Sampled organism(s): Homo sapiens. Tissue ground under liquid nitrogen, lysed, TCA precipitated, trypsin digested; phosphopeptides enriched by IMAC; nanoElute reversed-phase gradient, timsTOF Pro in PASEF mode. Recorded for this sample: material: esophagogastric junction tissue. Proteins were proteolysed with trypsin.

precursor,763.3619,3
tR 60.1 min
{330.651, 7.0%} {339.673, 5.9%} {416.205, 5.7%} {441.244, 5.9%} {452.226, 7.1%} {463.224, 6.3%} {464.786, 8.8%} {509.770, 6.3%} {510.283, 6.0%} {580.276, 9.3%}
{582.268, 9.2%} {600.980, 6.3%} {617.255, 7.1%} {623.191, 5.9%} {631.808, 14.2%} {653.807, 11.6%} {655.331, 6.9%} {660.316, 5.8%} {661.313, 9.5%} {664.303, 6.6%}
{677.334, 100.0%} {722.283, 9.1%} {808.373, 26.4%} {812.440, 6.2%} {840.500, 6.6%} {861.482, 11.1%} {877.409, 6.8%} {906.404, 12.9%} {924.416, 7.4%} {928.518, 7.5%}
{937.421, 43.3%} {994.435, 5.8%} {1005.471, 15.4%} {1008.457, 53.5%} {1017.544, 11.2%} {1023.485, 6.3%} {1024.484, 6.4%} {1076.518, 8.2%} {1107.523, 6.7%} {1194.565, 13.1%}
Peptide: VALSEC(cam)YTVASVAEMPQNYR [99%]
Monoisotopic mass: 2287.0613 Da
Mass error: +1.1 ppm
Intensity explained: 64%
Cleavages seen: 10 of 19
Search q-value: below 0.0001
Taxon: Homo sapiens
Residues the ladder does not order: V1-T8, N18-R20
Fragment annotation: 452.23: y3, 580.28: y4, 660.32: y5-NH3, 677.33: y5, 808.37: y6, 906.40: b8-H2O, 924.42: b8, 937.42: y7, 994.44: y17-NH3++, 1005.47: b9-H2O, 1008.46: y8, 1023.49: b9, 1024.48: b9 isotope, 1076.52: b10-H2O, 1107.52: y9, 1194.57: y10